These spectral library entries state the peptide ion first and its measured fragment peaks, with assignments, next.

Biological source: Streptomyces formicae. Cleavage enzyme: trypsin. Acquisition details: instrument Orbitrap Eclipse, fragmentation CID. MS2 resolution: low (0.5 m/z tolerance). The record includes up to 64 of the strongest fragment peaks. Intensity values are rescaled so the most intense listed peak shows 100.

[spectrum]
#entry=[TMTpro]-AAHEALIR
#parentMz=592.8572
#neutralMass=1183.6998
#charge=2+
Ion m/z,norm. int.,annotation
175.09,5.0,y1
266.99,7.9,
348.32,3.0,a1
355.08,87.6,
357.12,4.5,
367.69,3.2,
370.94,6.7,
376.26,12.2,b1
392.72,26.4,b5^2+
435.24,6.9,
447.35,11.7,b2
449.30,34.2,b6^2+
472.38,45.6,y4
491.84,3.7,
505.88,10.2,b7^2+
523.14,3.9,
539.32,14.8,
539.85,9.2,
540.34,100.0,
541.05,5.8,
547.31,3.8,
550.19,11.3,
557.67,22.2,
560.89,6.6,
561.32,4.4,
562.85,7.2,
564.57,4.8,
564.95,9.1,
565.39,5.0,
566.31,7.9,b3-H2O
566.75,14.6,
568.34,6.0,
568.74,14.4,
570.52,3.1,
571.09,4.4,
571.69,6.6,
572.14,4.4,
574.91,22.7,
575.80,3.8,
577.02,8.0,
583.76,16.2,prec-H2O^2+
584.36,40.7,
601.41,3.4,y5
610.97,4.1,
633.66,5.5,
635.84,4.0,
636.41,10.5,
713.35,33.4,b4
738.40,7.1,y6
784.46,7.4,b5
809.48,22.1,y7
810.69,4.3,
897.51,14.3,b6
952.51,6.2,
955.56,7.7,
1010.60,25.8,b7
1023.61,45.2,
1024.60,59.6,
1025.53,15.0,
1026.59,23.1,
1027.62,33.9,
1028.64,23.9,
1029.64,51.6,
1030.61,39.5,
Estimated probability: 0.99

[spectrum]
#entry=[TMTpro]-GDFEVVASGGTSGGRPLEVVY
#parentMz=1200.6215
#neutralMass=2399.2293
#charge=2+
Ion m/z,norm. int.,annotation
477.20,11.1,b2
478.17,6.1,
753.37,19.8,b4
753.85,4.7,
841.47,7.5,b15^2+
852.51,21.5,b5
853.52,20.0,
946.90,6.8,
951.58,26.5,b6
952.58,19.9,b6 13C
975.11,4.9,
997.42,6.1,
1005.07,4.9,
1011.01,7.5,
1011.54,38.4,
1022.53,9.6,b7
1023.63,13.5,
1052.06,6.6,
1060.51,5.0,
1061.02,34.8,b19^2+
1061.52,11.1,
1071.49,4.9,
1077.50,5.8,
1091.87,4.6,
1096.56,6.5,
1101.56,9.6,
1109.61,15.2,b8
1110.08,8.5,b20^2+
1110.60,100.0,
1111.18,6.6,
1118.78,5.3,
1119.60,12.7,
1131.18,4.6,
1139.41,5.2,
1148.41,5.4,
1150.63,4.6,
1159.38,4.6,
1164.49,6.5,
1170.11,5.3,
1170.88,5.0,
1173.98,5.8,
1174.50,9.7,
1175.07,7.5,
1179.04,5.6,
1182.28,7.0,
1183.08,22.0,
1235.52,6.3,
1291.69,14.4,y13
1292.63,19.4,
1324.81,5.0,b11
1378.73,18.8,y14
1379.72,20.5,
1449.76,22.6,y15
1450.78,39.9,b13-H2O
1451.74,5.1,
1548.87,19.0,y16
1549.34,5.3,
1549.86,36.9,
1647.79,5.0,y17
1648.91,25.8,
1681.86,9.0,b15
1777.85,5.3,
1925.05,37.2,
1925.67,4.7,
Estimated probability: 0.99